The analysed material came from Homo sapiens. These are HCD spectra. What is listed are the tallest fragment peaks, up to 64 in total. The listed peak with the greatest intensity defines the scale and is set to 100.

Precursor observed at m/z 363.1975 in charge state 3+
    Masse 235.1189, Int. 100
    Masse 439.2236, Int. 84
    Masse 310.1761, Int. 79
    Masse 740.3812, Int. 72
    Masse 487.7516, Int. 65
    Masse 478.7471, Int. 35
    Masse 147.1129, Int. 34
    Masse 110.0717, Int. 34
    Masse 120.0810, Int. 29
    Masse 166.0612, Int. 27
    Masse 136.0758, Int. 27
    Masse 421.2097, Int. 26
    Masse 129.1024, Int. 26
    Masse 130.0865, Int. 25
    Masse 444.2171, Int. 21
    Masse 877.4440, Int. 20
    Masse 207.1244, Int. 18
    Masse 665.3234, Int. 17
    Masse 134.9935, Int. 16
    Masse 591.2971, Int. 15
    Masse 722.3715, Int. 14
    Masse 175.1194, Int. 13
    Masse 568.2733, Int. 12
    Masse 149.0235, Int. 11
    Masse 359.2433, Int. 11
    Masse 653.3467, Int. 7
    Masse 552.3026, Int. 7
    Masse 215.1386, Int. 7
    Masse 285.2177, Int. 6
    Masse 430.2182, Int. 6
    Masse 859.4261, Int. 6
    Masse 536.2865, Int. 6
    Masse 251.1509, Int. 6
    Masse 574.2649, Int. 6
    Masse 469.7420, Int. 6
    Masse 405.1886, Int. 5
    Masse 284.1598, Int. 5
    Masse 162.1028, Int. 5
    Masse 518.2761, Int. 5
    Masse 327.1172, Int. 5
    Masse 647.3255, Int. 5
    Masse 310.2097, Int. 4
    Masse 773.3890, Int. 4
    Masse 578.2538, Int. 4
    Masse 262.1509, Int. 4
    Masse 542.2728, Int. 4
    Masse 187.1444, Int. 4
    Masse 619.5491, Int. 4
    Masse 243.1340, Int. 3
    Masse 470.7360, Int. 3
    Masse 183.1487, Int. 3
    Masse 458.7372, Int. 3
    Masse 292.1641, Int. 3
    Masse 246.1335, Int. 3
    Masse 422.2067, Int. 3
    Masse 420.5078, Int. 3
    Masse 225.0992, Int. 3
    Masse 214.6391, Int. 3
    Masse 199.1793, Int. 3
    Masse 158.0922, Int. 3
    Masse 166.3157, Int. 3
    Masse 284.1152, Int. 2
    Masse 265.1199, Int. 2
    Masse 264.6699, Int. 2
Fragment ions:
147.11,y1 +K
310.18,y2 +Y
439.22,y3 +E
552.30,y4 +L
653.35,y5 +T
740.38,y6 +S
877.44,y7 +H
487.75,y8 2+ +P
536.29,b5
129.10,y1-H2O
130.09,y1-NH3
292.16,y2-H2O
421.21,y3-H2O
722.37,y6-H2O
859.43,y7-H2O
430.22,y7-H2O 2+
478.75,y8-H2O 2+
518.28,b5-H2O
183.15,a2
187.14,internal-TL-CO
207.12,internal-PH-CO
215.14,internal-TL
225.10,internal-HS
235.12,internal-PH
243.13,internal-LE
665.32,internal-PHSTLE
110.07,immonium H
136.08,immonium Y
Sequence: IPHSTLEYK
Confidence in the match: 99%
Modifications: none
Molecular formula: C50H78N12O15
Calculated monoisotopic mass: 1086.5710 Da
Error: -0.3 ppm
Taxon: Homo sapiens
Neutral mass: 1086.571 Da